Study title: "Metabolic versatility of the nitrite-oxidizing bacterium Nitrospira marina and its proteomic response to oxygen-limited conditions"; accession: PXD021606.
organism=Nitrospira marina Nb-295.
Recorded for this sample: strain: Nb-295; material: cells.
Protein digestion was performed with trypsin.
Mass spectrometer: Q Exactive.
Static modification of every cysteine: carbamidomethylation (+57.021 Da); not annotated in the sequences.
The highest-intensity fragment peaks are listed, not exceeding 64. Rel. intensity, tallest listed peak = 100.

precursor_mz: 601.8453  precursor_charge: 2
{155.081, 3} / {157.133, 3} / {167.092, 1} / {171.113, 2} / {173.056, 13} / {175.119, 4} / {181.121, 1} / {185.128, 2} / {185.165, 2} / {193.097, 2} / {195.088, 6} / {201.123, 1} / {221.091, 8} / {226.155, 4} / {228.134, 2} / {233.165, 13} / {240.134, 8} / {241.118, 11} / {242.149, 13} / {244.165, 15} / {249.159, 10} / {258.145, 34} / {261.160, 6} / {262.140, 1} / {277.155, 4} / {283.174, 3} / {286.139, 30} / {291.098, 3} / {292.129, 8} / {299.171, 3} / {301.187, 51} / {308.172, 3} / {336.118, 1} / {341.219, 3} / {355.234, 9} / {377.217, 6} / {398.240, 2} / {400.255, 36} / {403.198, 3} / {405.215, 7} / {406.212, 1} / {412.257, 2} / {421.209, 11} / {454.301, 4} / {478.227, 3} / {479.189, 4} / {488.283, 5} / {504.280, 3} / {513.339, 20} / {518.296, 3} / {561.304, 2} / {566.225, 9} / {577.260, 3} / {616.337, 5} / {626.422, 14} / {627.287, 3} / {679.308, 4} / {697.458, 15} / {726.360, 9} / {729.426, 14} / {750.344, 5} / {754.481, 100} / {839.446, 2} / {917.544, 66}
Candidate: N(+0.98)GLYGALVIGPK
How sure: tentative, 50%
Next best: N(+0.98)GLYGAIVIGPK (tentative, 50%)
Leucine and isoleucine cannot be told apart here.
Explained peaks (first sequence):
  754.481 y8
  917.544 y9
  301.187 y3
  258.145 a3
  286.139 b3
  513.339 y5
  697.458 y7
  244.165 y2
  626.422 y6
  242.149 internal GAL
  173.056 b2
  249.159 internal LY-28
  292.129 internal YGA
  221.091 internal YG
  405.215 internal LYGA
  277.155 internal LY
  226.155 y2-18
  577.260 b6
  283.174 y3-18
  157.133 internal AL-28
  155.081 internal GP
  341.219 internal GALV
  171.113 internal GL
  185.128 internal AL
  193.097 internal YG-28